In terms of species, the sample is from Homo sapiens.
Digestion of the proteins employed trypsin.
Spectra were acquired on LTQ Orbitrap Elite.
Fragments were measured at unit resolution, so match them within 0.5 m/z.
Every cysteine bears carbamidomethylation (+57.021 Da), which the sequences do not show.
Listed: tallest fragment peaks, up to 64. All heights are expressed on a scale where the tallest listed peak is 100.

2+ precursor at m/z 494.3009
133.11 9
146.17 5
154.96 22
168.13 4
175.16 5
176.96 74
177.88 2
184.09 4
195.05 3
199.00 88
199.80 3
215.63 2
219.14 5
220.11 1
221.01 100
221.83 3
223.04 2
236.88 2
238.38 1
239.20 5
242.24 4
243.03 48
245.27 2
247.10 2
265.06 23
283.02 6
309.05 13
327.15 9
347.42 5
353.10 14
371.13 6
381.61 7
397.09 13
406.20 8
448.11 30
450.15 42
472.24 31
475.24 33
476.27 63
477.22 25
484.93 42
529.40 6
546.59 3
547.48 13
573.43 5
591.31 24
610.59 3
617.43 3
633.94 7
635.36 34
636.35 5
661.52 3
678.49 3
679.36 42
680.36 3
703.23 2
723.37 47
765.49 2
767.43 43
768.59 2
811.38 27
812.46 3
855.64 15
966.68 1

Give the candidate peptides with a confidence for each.
K(+4)SQENK(+4)NK(+4)
Confidence: fairly confident, 90%

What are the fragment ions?
133.11 y(1)-H2O | 247.10 y(2)-H2O | 265.06 y(2) | 397.09 y(3) | 484.93 prec-H2O 2+ | 573.43 b(5)-H2O | 591.31 b(5) | 723.37 b(6) | 855.64 y(7)

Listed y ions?
y2, y3 and y7.

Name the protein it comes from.
PR domain zinc finger protein 2 (PRDM2, Q13029), residues 174 to 181.

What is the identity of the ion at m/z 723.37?
m/z 723.37 = b(6); the first 6 residues (KSQENK), charge 1+.